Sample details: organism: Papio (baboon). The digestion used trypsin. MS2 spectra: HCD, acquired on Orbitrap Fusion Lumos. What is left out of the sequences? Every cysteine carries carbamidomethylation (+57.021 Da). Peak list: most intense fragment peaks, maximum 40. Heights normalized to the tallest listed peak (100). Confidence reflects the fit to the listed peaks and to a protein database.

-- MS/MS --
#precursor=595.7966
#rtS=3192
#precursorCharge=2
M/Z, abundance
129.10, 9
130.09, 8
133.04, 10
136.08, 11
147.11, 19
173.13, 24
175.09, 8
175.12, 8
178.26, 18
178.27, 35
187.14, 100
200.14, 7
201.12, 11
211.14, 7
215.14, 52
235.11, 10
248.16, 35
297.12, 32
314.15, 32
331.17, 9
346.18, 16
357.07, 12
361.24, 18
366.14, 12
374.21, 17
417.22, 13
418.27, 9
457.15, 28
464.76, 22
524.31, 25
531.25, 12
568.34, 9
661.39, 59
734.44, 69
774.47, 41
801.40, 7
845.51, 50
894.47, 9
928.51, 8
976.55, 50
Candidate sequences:
1. [Gln->pyro-Glu]-QANCPLYITK, 0.99
Mods: cyclisation to pyroglutamate on the N-terminus
Theoretical neutral mass: 1189.5801 Da
Precursor error: -1.3 ppm
Share of listed intensity explained: 31%
Bond coverage: 6 of 9
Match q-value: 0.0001
Residues whose order the peaks leave open: Q1-N3, P5-L6
Matched peaks: 129.10 y1-18 | 130.09 y1-17 | 133.04 C(cam) immonium | 136.08 Y immonium | 147.11 y1 | 248.16 y2 | 297.12 b3 | 361.24 y3 | 374.21 internal PLY | 457.15 b4 | 524.31 y4 | 734.44 y6 | 894.47 y7
Likely also present: TLMALGSVAVTK [z=2] - 215.14 b2 | 346.18 b3 | 417.22 b4 | 418.27 y4 | 661.39 y7 | 774.47 y8 | 845.51 y9 | 976.55 y10